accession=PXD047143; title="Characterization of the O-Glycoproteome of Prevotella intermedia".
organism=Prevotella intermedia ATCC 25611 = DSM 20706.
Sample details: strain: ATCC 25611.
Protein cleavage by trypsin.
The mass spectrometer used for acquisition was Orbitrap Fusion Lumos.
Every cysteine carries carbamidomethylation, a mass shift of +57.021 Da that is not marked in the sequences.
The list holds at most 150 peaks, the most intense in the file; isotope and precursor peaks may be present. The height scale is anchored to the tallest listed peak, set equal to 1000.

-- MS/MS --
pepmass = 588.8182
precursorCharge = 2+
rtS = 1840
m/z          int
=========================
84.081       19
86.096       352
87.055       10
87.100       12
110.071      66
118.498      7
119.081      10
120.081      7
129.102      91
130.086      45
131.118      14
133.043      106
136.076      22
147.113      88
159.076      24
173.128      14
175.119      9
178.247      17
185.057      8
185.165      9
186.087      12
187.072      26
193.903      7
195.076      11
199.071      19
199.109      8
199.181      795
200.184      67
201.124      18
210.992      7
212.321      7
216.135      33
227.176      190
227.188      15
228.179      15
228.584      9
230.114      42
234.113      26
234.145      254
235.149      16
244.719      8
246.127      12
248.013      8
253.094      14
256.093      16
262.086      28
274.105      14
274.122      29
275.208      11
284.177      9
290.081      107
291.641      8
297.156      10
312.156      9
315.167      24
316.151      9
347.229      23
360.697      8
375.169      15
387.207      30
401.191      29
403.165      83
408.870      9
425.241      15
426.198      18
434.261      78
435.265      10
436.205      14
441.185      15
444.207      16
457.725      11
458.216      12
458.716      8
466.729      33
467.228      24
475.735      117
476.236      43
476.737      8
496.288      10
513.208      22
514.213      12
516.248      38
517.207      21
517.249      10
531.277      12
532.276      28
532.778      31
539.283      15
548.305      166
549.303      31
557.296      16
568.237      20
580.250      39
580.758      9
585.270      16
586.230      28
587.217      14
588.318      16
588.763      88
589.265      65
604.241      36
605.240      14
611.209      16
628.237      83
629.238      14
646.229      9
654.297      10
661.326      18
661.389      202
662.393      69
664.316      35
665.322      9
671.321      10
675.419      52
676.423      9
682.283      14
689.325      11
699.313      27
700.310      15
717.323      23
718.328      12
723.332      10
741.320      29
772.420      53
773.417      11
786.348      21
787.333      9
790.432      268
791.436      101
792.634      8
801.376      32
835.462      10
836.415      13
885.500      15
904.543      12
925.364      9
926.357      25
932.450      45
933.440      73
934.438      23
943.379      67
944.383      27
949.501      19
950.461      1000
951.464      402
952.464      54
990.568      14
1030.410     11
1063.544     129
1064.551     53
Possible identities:
1) IICEINSLSK (prob. 99%)
Backbone bonds with an ion: 9 of 9; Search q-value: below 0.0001
Fragment matches: imm(K-NH3) (84.081), imm(L/I) (86.096), imm(N) (87.055), imm(L/I) iso1 (87.100), y(1)-H2O (129.102), y(1)-NH3 (130.086), imm(C(cam)) (133.043), y(1) (147.113), internal SL-CO (173.128), a(2) (199.181), a(2) iso1 (200.184), internal SL (201.124), y(2)-H2O (216.135), b(2) (227.176), b(2) iso1 (228.179), y(2) (234.145), y(2) iso1 (235.149), internal IC-CO (246.127), internal CE-CO (262.086), internal IC (274.122), internal CE (290.081), internal INS-H2O (297.156), internal INS (315.167), y(3) (347.229), b(3) (387.207), internal ICE (403.165), y(4) (434.261), y(4) iso1 (435.265), internal EINS (444.207), y(8)-H2O 2+ (466.729), y(8)-H2O 2+ iso1 (467.228), y(8) 2+ (475.735), y(8) 2+ iso1 (476.236), y(8) 2+ iso2 (476.737), b(4) (516.248), internal CEIN (517.207), b(4) iso1 (517.249), y(5)-NH3 (531.277), y(9) 2+ (532.276), y(9) 2+ iso1 (532.778), y(5) (548.305), y(5) iso1 (549.303), y(6) (661.389), y(6) iso1 (662.393), y(7)-H2O (772.420), y(7)-H2O iso1 (773.417), y(7) (790.432), y(7) iso1 (791.436), y(8)-H2O (932.450), y(8)-NH3 (933.440), y(8)-NH3 iso1 (934.438), y(8) (950.461), y(8) iso1 (951.464), y(8) iso2 (952.464), y(9) (1063.544), y(9) iso1 (1064.551)